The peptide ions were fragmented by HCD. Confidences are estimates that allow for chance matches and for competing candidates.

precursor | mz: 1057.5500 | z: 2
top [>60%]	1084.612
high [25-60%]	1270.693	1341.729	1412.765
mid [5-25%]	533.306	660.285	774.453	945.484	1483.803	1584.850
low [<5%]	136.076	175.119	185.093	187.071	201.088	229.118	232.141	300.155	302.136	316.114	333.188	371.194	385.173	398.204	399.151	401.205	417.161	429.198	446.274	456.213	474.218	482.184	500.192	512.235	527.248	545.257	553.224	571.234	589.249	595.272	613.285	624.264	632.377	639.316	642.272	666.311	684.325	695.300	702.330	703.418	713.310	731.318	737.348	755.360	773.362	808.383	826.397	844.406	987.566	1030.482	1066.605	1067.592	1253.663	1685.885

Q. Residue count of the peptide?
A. 21 amino acid residues.

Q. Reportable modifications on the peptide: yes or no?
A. No.

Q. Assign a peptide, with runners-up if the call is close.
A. IDAETTAAAWPNVAAVSITGR (secure)

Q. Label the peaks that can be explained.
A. 175.119 (y1), 187.071 (internal-DA), 201.088 (internal-AE), 229.118 (b2), 232.141 (y2), 300.155 (b3), 302.136 (internal-AET), 316.114 (internal-DAE), 333.188 (y3), 401.205 (a4), 417.161 (internal-DAET), 429.198 (b4), 446.274 (y4), 512.235 (b5-H2O), 533.306 (y5), 613.285 (b6-H2O), 632.377 (y6), 684.325 (b7-H2O), 702.330 (b7), 755.360 (b8-H2O), 773.362 (b8), 774.453 (y8), 826.397 (b9-H2O), 844.406 (b9), 987.566 (y10), 1030.482 (b10), 1066.605 (y11-H2O), 1067.592 (y11-NH3), 1084.612 (y11), 1253.663 (y12-NH3), 1270.693 (y12), 1341.729 (y13), 1412.765 (y14), 1483.803 (y15), 1584.850 (y16), 1685.885 (y17)

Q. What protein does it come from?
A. Triokinase/FMN cyclase (TKFC, Q3LXA3), residues 327 to 347.

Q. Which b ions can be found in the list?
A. b2, b3, b4, b7, b8, b9 and b10.

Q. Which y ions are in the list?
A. y1, y2, y3, y4, y5, y6, y8, y10, y11, y12, y13, y14, y15, y16 and y17.

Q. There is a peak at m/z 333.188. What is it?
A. m/z 333.188 is due to y3, that is, the last 3 residues (TGR), charge 1+.